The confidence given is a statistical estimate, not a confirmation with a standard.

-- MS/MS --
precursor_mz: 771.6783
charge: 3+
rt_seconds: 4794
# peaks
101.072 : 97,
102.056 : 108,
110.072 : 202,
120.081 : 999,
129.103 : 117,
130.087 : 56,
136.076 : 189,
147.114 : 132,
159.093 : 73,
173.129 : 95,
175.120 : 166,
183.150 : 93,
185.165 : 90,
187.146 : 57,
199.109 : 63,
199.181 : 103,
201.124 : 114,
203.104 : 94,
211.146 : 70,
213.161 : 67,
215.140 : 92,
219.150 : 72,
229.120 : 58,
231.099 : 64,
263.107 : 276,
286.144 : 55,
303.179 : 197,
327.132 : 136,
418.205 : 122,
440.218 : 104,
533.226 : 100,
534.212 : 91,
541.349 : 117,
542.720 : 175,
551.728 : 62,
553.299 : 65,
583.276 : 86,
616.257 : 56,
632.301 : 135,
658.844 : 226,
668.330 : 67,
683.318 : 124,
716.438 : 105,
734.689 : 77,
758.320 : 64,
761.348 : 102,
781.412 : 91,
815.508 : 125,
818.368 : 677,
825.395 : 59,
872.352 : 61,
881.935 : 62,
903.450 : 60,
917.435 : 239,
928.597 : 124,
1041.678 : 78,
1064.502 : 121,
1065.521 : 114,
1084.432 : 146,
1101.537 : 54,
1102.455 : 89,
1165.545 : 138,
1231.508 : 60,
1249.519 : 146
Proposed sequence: N[+0.9840]GYHGDLNETFFVGEVDDGAR - good, 95%
Modifications: deamidation on N1
Formula: C100H141N27O37
Calculated mass: 2311.9982 Da
Precursor mass error: +6.4 ppm
Explained intensity: 55%
Bonds covered: 12 of 20
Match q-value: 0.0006
Protein match: Methionine aminopeptidase 1 (METAP1, P53582)
Residues: 226-246
Species: Homo sapiens
Measured neutral mass: 2312.013 Da
Explained peaks: 175.120 is y1 | 303.179 is y3 | 418.205 is y4 | 533.226 is y5 | 632.301 is y6 | 761.348 is y7 | 818.368 is y8 | 917.435 is y9 | 1064.502 is y10 | 758.320 is b7 | 872.352 is b8 | 1102.455 is b10 | 551.728 is b10++ | 1249.519 is b11 | 1084.432 is b10-H2O | 542.720 is b10-H2O++ | 1231.508 is b11-H2O | 616.257 is b11-H2O++ | 201.124 is int DL-CO | 203.104 is int ET-CO | 229.120 is int DL | 231.099 is int ET | 102.056 is E immonium | 110.072 is H immonium | 120.081 is F immonium | 136.076 is Y immonium

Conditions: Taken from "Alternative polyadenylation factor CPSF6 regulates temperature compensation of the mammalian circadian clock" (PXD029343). The sample was prepared from Homo sapiens. Sample details: strain: U-2 OS; material: cells. Cleaved with trypsin. Acquired on Q Exactive HF with HCD.